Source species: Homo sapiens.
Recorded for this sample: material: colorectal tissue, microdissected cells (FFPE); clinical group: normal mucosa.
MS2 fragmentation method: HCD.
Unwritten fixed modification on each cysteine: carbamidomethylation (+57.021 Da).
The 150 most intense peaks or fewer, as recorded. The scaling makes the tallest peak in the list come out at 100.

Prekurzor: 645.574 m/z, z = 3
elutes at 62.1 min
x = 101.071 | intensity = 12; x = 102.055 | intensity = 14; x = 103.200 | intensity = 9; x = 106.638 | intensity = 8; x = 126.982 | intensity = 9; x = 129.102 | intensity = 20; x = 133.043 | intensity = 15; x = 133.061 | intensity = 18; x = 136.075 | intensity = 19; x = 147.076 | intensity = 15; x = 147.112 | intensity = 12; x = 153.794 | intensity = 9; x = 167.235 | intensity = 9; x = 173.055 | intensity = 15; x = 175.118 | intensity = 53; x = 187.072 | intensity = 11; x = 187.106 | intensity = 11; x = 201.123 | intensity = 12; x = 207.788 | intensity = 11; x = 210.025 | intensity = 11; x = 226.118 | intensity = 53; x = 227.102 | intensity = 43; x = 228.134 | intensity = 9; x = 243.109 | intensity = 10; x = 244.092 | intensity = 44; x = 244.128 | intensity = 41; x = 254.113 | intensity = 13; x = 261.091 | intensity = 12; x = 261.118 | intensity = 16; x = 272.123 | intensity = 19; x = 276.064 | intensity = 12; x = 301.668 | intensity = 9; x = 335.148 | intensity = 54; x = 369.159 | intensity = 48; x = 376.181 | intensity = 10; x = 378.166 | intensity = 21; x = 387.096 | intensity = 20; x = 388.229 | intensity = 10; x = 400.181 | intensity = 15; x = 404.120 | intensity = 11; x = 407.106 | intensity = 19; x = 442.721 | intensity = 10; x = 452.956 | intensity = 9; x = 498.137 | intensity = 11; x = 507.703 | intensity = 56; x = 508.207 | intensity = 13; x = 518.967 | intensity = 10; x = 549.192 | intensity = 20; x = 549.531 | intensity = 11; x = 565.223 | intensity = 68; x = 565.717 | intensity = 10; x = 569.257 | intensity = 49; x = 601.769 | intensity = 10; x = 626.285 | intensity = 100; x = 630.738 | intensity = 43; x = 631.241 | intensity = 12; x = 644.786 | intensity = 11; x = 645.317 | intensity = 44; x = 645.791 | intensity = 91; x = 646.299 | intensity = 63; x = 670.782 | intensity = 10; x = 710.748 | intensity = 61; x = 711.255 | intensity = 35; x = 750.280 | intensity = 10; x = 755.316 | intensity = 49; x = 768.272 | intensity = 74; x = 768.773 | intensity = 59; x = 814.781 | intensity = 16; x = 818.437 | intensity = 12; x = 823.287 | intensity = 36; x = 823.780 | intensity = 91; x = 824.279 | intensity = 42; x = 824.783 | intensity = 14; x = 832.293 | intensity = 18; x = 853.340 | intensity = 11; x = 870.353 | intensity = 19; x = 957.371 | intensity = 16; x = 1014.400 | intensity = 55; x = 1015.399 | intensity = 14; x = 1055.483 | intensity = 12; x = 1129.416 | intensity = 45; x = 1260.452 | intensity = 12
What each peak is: y5 (626.285); y14-NH3++ (823.780); y13++ (768.272); y10++ (565.223); y12++ (710.748); y13++ isotope (768.773); y9++ (507.703); y9 (1014.400); y2 (335.148); y1 (175.118); y4 (569.257); y6 (755.316); y6-H2O++ (369.159); y10 (1129.416); QD internal (244.092); y11++ (630.738); y14-NH3++ isotope (824.279); a3 (244.128); y14-H2O++ (823.287); y12++ isotope (711.255); y6++ (378.166); b3 (272.123); DCM internal (407.106); y7 (870.353); y14++ (832.293); y8 (957.371); b2 (173.055); imm. C(cam) (133.043); b4 (400.181); imm. E (102.055); y14-NH3++ 2nd isotope (824.783); y9 isotope (1015.399); b3-H2O (254.113); y9++ isotope (508.207); y11 (1260.452); DC internal (276.064); imm. Q (101.071); y11++ isotope (631.241); QDC internal (404.120); EG internal (187.072); VQ internal (228.134)
Possible peptides:
#1 N[+0.9840]GVQDCMDGSDEGPHCR: secure, 99%
Modified residues: deamidation on N1
Theoretical neutral mass: 1933.6989 Da
Backbone bonds with an ion: 14 of 16
Source protein: Prolow-density lipoprotein receptor-related protein 1 (LRP1, Q07954)
Precursor neutral mass: 1933.700 Da
Residues the ladder does not order: N1-G2, P14-H15